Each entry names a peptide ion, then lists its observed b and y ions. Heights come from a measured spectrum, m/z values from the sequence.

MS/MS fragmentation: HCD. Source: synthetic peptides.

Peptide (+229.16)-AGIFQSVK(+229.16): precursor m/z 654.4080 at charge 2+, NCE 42
301.207 45 b1
358.229 100 b2
376.276 85 y1
471.313 77 b3
475.344 28 y2
562.376 49 y3
618.381 39 b4
690.435 22 y4
746.440 36 b5
833.472 28 b6
837.503 27 y5
932.540 8 b7
1007.609 13 y7

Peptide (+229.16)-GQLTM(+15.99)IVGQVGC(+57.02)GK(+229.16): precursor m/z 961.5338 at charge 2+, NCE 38
287.192 31 b1
376.276 36 y1
415.250 95 b2
433.297 43 y2
528.334 62 b3
593.328 29 y3
629.382 67 b4
650.349 100 y4
749.418 45 y5
776.417 24 b5
877.476 17 y6
889.501 17 b6
934.498 86 y7
988.570 10 b7
1033.566 43 y8
1146.650 17 y9
1173.650 5 b9

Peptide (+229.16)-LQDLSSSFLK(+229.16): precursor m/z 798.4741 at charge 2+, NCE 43
343.254 43 b1
376.276 57 y1
471.313 25 b2
489.360 25 y2
586.340 100 b3
636.428 10 y3
699.424 14 b4
723.460 12 y4
786.456 13 b5
810.492 10 y5
873.488 9 b6
897.524 17 y6
960.520 10 b7
1010.608 13 y7
1107.588 7 b8
1125.635 5 y8
1220.672 4 b9
1253.694 3 y9

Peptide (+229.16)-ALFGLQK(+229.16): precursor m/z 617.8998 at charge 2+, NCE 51
301.207 100 b1
376.276 19 y1
414.291 41 b2
504.334 9 y2
561.360 17 b3
617.418 4 y3
618.381 24 b4
674.440 6 y4
731.465 3 b5
821.508 2 y5

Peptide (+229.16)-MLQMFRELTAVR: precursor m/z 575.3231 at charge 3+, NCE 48
175.119 100 y1
274.187 6 y2
345.224 8 y3
361.211 52 b1
422.754 1 y7²⁺
446.272 17 y4
474.295 45 b2
496.288 2 y8²⁺
518.785 9 b6²⁺
559.356 22 y5
561.808 1 y9²⁺
583.307 14 b7²⁺
602.353 55 b3
639.849 6 b8²⁺
682.379 7 y11²⁺
688.399 21 y6
690.372 11 b9²⁺
725.891 3 b10²⁺
733.394 17 b4
880.462 6 b5

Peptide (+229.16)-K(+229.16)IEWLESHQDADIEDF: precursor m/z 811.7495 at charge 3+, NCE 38
166.086 26 y1
281.113 9 y2
294.218 8 b1²⁺
350.760 4 b2²⁺
415.281 41 b3²⁺
508.321 37 b4²⁺
564.863 42 b5²⁺
587.428 15 b1
629.384 100 b6²⁺
672.900 89 b7²⁺
700.512 3 b2
741.429 22 b8²⁺
805.459 5 b9²⁺
829.555 13 b3
862.972 11 b10²⁺
956.004 14 b12²⁺
1015.634 7 b4
1128.718 7 b5
1257.761 9 b6
1344.793 7 b7

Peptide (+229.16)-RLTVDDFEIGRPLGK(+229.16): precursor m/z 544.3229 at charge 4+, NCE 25
322.221 15 y4²⁺
350.239 6 b4²⁺
376.276 25 y1
407.753 77 b5²⁺
428.782 12 y6²⁺
433.297 14 y2
465.266 78 b6²⁺
485.324 53 y7²⁺
511.286 100 b11³⁺
538.801 8 b7²⁺
549.845 19 y8²⁺
603.322 40 b8²⁺
623.379 94 y9²⁺
643.434 46 y4
659.864 6 b9²⁺
680.893 82 y10²⁺
738.406 13 y11²⁺
766.425 8 b11²⁺